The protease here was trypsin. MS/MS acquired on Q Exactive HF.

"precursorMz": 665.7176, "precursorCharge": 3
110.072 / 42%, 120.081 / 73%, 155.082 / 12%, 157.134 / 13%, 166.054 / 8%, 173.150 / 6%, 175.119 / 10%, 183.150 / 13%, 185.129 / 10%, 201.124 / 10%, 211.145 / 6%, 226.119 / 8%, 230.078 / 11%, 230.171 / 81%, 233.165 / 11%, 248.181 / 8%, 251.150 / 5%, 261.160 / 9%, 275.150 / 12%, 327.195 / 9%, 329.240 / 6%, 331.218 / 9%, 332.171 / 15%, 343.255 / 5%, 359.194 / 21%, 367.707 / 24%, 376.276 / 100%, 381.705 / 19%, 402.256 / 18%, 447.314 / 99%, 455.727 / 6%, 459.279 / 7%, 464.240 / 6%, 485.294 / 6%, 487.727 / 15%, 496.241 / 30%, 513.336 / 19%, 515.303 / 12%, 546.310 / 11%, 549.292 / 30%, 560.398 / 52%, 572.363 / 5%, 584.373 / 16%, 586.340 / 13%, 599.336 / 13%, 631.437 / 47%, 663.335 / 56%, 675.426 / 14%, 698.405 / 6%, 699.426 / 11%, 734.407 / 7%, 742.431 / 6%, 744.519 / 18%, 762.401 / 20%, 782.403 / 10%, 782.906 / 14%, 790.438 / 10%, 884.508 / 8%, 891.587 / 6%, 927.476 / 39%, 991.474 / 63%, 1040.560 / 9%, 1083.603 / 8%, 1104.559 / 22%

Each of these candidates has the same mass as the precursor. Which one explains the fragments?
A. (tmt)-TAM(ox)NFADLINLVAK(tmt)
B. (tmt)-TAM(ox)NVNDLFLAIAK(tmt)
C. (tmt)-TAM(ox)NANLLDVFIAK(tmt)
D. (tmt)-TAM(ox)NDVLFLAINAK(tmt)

B - (tmt)-TAM(ox)NVNDLFLAIAK(tmt).

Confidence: firm, 99%
Annotated peaks: 376.276 [y1]; 447.314 [y2]; 230.171 [intact tag]; 120.081 [immonium F]; 991.474 [b7]; 663.335 [b4]; 560.398 [y3]; 631.437 [y4]; 927.476 [b7-CH4SO]; 549.292 [b3]; 1104.559 [b8]; 762.401 [b5]; 402.256 [b2]; 744.519 [y5]; 157.134 [internal LA-CO]; 599.336 [b4-CH4SO]; 233.165 [internal LF-CO]; 230.078 [internal ND]; 185.129 [internal LA]; 261.160 [internal LF]; 331.218 [b1]; 1040.560 [b8-CH4SO]; 734.407 [a5]; 891.587 [y6]; 485.294 [b3-CH4SO]; 698.405 [b5-CH4SO]